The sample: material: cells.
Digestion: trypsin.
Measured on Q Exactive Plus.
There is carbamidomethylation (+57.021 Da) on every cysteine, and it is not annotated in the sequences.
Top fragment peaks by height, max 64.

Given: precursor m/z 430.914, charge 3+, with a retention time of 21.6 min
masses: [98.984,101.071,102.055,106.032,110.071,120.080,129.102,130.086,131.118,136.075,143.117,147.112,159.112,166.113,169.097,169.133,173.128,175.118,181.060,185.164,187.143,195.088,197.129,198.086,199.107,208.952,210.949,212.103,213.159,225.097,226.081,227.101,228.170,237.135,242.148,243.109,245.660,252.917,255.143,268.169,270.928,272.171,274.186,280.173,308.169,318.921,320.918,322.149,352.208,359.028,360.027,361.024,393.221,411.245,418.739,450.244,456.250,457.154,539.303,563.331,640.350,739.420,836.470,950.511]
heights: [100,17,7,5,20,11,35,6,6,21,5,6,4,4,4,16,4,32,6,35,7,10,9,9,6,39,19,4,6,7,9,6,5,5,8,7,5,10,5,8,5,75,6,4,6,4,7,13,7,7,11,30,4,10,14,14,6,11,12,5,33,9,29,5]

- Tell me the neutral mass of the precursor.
  1289.720 Da. Working: subtract the proton mass 1.00728 from the m/z, then multiply by 3.

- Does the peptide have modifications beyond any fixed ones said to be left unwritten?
  None to report.

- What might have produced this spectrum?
  VLQNPVTQHVR, probability 99%

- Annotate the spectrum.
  [(185.16, "a2"), (640.35, "y5"), (175.12, "y1"), (836.47, "y7"), (110.07, "H immonium"), (101.07, "Q immonium"), (418.74, "y7++"), (539.30, "y4"), (411.25, "y3"), (739.42, "y6"), (213.16, "b2"), (274.19, "y2"), (950.51, "y8")]

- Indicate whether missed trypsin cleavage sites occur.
  Count: 0.